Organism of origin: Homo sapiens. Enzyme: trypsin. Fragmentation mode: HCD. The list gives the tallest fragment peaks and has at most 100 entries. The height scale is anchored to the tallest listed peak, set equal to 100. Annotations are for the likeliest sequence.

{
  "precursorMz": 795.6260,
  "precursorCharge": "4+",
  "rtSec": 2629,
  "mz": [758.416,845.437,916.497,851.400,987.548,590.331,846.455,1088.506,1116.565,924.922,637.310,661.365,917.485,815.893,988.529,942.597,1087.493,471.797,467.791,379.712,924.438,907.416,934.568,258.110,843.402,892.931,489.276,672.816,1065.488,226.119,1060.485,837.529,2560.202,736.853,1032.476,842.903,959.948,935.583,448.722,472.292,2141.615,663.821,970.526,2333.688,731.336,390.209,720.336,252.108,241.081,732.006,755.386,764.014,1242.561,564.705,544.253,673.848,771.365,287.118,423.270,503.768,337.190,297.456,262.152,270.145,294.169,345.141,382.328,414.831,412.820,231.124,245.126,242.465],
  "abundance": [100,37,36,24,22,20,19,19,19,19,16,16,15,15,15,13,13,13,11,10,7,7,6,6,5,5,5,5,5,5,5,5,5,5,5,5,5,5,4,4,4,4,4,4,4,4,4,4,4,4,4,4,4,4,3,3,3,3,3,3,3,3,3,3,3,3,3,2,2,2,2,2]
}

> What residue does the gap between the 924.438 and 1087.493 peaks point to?
The interval measures 163.055 and matches tyrosine (Y), residue mass 163.063.

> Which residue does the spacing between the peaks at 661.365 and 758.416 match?
The match is proline (P): gap 97.051, residue mass 97.053.

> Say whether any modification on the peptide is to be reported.
Yep: oxidation on M15.

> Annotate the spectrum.
245.126: y2-NH3; 258.110: int. EQ; 262.152: y2; 270.145: int. PAT; 294.169: b2; 345.141: int. EQS; 379.712: y7²⁺; 390.209: y3; 489.276: y4; 544.253: b8²⁺; 590.331: y5; 637.310: b5; 661.365: y6; 663.821: b10-H2O²⁺; 672.816: b10²⁺; 720.336: b6-H2O; 731.336: y14-NH3²⁺; 736.853: b11²⁺; 758.416: y7; 771.365: b12-H2O²⁺; 815.893: b13²⁺; 842.903: b14-NH3²⁺; 843.402: b14-NH3²⁺ 13C; 845.437: y8; 851.400: b14²⁺; 907.416: b7-NH3; 916.497: y9; 924.438: b7; 924.922: b15²⁺; 1032.476: b17²⁺; 1087.493: b8; 1116.565: y11

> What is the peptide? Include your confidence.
{"HRDLDTWYKEQSAAM[+15.9949]SQEAASPATVQSR": "very strong"}

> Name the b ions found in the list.
b2, b5, b7, b8, b10, b11, b13, b14, b15 and b17.

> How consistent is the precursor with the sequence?
The error is +0.3 ppm relative to the theoretical m/z of 795.6257.